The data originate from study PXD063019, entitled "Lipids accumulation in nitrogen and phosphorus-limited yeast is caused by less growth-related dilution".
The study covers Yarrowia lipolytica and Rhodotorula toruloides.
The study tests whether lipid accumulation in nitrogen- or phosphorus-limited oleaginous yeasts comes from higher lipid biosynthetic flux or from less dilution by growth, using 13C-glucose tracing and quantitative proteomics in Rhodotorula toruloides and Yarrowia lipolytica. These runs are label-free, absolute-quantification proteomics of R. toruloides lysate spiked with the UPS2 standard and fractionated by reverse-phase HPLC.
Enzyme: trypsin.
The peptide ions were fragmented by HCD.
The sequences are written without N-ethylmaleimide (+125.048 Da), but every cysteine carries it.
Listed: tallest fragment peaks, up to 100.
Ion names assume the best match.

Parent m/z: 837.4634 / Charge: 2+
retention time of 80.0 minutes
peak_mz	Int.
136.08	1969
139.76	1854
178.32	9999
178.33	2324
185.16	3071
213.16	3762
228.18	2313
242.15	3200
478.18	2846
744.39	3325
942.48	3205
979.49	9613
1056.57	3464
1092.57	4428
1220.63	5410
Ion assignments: 979.49 is y9, 1092.57 is y10 +L, 1220.63 is y11 +Q, 213.16 is b2 +LV, 185.16 is a2, 242.15 is LQ internal
Ranking:
#1 LVLQQLDGDASFIVR - 90%
Mods: none | Chemical formula: C75H124N20O23 | Calculated monoisotopic mass: 1672.9148 Da | Mass error: -1.5 ppm | Cleavages seen: 4 of 14 | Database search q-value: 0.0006